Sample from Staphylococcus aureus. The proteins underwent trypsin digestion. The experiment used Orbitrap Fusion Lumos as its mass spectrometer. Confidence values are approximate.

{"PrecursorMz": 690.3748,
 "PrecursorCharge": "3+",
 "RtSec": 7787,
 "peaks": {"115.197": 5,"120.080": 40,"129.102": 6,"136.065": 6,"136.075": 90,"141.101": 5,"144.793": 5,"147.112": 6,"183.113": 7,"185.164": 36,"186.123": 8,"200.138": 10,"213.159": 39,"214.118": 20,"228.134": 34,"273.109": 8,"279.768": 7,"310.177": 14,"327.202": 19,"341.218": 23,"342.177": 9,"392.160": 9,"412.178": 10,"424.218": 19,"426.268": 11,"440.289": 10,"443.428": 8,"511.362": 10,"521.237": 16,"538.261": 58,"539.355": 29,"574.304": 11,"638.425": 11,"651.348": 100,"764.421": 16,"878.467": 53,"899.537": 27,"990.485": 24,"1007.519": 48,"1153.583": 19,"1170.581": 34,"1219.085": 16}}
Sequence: VLINVVNFYENLLNNYK 0.99
Modifications: none; Mass error: +1.6 ppm; Cleavages seen: 13 of 16; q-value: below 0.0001; Measured neutral mass: 2068.103 Da
Interpreted peaks:
651.35 y5
136.08 imm. Y
538.26 y4
878.47 y7
1007.52 y8
120.08 imm. F
213.16 b2
185.16 a2
1170.58 y9
228.13 IN internal
539.36 b5
899.54 b8
990.49 y8-NH3
341.22 LIN internal
214.12 NV internal
327.20 INV internal
424.22 y3
764.42 y6
521.24 y4-NH3
310.18 y2
426.27 INVV internal
638.43 b6
200.14 IN-CO internal
511.36 a5
440.29 b4
342.18 LNN internal
392.16 NNY internal
186.12 NV-CO internal
129.10 y1-H2O
147.11 y1